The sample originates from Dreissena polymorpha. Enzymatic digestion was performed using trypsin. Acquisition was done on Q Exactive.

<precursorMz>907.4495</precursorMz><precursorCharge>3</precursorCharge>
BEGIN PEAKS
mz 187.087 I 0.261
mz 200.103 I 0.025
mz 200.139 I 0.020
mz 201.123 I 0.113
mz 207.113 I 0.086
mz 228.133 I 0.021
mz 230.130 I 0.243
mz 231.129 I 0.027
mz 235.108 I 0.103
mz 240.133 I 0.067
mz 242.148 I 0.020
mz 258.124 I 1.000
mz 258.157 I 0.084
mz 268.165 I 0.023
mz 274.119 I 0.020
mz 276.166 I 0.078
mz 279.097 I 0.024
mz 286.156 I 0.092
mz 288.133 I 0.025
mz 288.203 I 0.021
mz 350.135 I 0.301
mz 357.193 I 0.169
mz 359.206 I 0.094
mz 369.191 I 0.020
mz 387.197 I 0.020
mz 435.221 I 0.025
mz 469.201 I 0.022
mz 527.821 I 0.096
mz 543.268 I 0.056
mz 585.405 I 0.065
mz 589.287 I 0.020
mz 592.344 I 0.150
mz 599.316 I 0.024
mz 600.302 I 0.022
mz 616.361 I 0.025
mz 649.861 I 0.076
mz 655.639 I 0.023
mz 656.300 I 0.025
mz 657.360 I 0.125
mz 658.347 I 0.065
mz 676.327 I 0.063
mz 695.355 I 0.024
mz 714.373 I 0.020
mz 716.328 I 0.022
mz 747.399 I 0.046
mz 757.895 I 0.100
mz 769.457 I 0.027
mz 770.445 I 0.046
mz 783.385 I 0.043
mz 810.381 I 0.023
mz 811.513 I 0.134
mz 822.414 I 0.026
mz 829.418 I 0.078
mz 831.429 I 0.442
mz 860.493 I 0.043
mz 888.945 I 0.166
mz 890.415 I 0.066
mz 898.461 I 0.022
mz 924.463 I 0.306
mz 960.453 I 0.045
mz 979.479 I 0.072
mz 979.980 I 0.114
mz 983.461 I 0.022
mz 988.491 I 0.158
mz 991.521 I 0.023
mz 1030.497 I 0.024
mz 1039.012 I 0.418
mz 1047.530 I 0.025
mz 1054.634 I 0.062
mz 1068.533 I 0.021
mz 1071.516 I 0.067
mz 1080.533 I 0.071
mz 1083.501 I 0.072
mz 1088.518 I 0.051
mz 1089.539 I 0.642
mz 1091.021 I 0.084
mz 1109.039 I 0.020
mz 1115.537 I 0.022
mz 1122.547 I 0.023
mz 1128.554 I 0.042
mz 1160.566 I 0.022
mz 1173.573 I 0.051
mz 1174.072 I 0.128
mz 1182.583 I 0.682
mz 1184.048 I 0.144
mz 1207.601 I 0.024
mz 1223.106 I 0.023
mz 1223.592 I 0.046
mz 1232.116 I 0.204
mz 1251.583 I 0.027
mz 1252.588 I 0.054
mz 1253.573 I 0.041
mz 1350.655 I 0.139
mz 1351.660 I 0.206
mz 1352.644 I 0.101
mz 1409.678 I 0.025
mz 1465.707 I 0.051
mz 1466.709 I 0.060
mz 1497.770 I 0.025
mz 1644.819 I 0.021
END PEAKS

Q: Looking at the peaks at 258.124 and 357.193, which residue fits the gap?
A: Gap of 99.069 observed, consistent with residue mass 99.068 for valine (V).

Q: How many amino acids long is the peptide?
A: Its length is 23 residues.

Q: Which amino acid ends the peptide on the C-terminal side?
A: R, arginine.

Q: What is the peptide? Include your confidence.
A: AWVWTTQADFSEDESRPELLAIR
Certainty: firm

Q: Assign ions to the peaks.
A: 200.10: internal QA, 207.11: internal FS-28, 230.13: a2, 235.11: internal FS, 258.12: b2, 286.16: internal WV, 288.13: internal WT, 288.20: y2, 350.14: internal DFS, 357.19: b3, 527.82: y9^2, 543.27: b4, 585.41: y5, 592.34: y10^2, 649.86: y11^2, 714.37: y12^2, 757.90: y13^2, 811.51: y7, 822.41: y14-18^2, 831.43: y14^2, 888.95: y15^2, 924.46: y16^2, 979.48: y17-18^2, 979.98: y17-17^2, 988.49: y17^2, 1030.50: y18-17^2, 1039.01: y18^2, 1054.63: y9, 1080.53: y19-18^2, 1089.54: y19^2, 1173.57: y20-18^2, 1174.07: y20-17^2, 1182.58: y20^2, 1223.11: y21-18^2, 1223.59: y21-17^2, 1232.12: y21^2, 1497.77: y13-17, 1644.82: y14-17
Another precursor seems to contribute: TVFGGGSSEMLMADAVLK (2+), giving 201.12: b2, 860.49: y8, 1207.60: y11, 1351.66: y13, 1465.71: y15